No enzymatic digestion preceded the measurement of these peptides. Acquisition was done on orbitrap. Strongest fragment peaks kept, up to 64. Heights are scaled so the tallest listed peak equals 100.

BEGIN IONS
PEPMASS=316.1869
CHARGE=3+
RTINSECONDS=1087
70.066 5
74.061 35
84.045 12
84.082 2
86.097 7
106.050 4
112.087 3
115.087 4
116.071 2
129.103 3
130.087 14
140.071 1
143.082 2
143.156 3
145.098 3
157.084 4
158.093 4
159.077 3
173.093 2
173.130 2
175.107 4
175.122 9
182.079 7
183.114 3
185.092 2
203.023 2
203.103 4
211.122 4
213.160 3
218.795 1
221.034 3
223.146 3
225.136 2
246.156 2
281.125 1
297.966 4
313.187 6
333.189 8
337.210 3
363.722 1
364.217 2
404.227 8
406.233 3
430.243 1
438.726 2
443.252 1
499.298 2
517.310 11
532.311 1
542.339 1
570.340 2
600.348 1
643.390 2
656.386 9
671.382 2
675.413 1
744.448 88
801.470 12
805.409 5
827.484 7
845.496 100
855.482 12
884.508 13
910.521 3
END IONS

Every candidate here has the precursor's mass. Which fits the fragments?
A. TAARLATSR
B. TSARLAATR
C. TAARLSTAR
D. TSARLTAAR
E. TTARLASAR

E, sequence TTARLASAR. Totals of matched b and y ions: 3 for A, 4 for B, 5 for C, 3 for D and 10 for E.

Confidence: 99%
Fragment assignments:
74.061 a1
86.097 immonium L/I
112.087 immonium R-NH3
145.098 internal TA-CO
158.093 y1-NH3
159.077 internal AS
173.093 internal TA
175.107 a2
175.122 y1
185.092 b2-H2O
203.103 b2
246.156 y2
333.189 y3
337.210 y6++
363.722 y7-H2O++
364.217 y7-NH3++
404.227 y4
430.243 b4
499.298 y5-H2O
517.310 y5
656.386 y6-NH3
744.448 y7
827.484 y8-H2O
845.496 y8